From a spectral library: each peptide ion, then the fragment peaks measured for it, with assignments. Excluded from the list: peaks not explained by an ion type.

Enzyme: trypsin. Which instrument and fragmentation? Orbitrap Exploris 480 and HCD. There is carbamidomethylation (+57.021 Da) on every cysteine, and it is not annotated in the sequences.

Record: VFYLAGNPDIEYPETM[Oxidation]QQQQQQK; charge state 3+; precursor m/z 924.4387
101.0708[25] [immonium Q]
102.0547[23] [immonium E]
120.0805[65] [immonium F]
129.1021[97] [y1-H2O]
136.0753[100] [immonium Y]
147.1125[39] [y1]
219.1483[31] [a2]
247.1441[46] [b2]
310.1382[17] [internal-PET-H2O]
328.1487[39] [internal-PET]
410.2061[33] [b3]
455.2114[21] [internal-PDIE]
618.2775[17] [internal-PDIEY]
695.3232[76] [y11²⁺]
748.3604[22] [b7-NH3]
765.3880[23] [b7]
776.8563[29] [y12²⁺]
787.4019[20] [y6]
898.4316[17] [y7-NH3]
977.4691[21] [b9]
1062.5070[17] [y8]
1163.5592[21] [y9]
1219.6030[25] [b11]
1325.6381[19] [y11-CH4SO]
1389.6415[77] [y11]
1552.7067[18] [y12]
Confidence: 0.99

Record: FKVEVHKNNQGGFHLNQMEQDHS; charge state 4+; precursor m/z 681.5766
101.0713[19] [immonium Q]
102.0552[38] [immonium E]
110.0716[86] [immonium H]
120.0812[51] [immonium F]
225.0989[9] [y2-H2O]
243.1090[18] [y2]
262.1204[14] [internal-GGF]
276.1714[41] [b2]
541.6130[12] [b14³⁺]
604.3082[12] [b10-NH3²⁺]
617.3242[12] [b16³⁺]
644.8120[11] [y22⁴⁺]
645.0598[22] [y22⁴⁺+i]
645.3055[15] [y22⁴⁺+2i]
661.9617[10] [y17³⁺]
677.3300[38] [p-NH3⁴⁺]
677.5748[45] [p-NH3⁴⁺+i]
707.6501[22] [y18³⁺]
740.6779[20] [y19³⁺]
743.3887[9] [b13²⁺]
783.6907[28] [y20³⁺]
811.9227[13] [b14²⁺]
816.7140[100] [y21³⁺]
859.4044[13] [y22³⁺]
916.4821[18] [b16-H2O²⁺]
928.3981[17] [y16²⁺]
992.4421[13] [y17²⁺]
1101.5083[11] [y19-H2O²⁺]
Confidence: 0.99

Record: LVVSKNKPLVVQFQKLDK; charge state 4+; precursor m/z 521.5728
101.0712[21] [immonium Q]
120.0811[26] [immonium F]
129.1026[100] [y1-H2O]
130.0867[14] [y1-NH3]
147.1132[21] [y1]
185.1651[93] [a2]
213.1599[39] [b2]
438.9323[10] [y11³⁺]
624.3786[59] [y16³⁺]
657.4092[15] [y17³⁺]
657.8960[12] [y11²⁺]
658.4003[16] [y11²⁺+i]
778.4474[18] [y6]
778.9670[9] [y13²⁺]
779.4645[14] [y13²⁺+i]
866.5469[11] [b8]
886.5281[13] [y15²⁺]
906.5040[15] [y7]
1005.5781[12] [y8]
Confidence: 0.99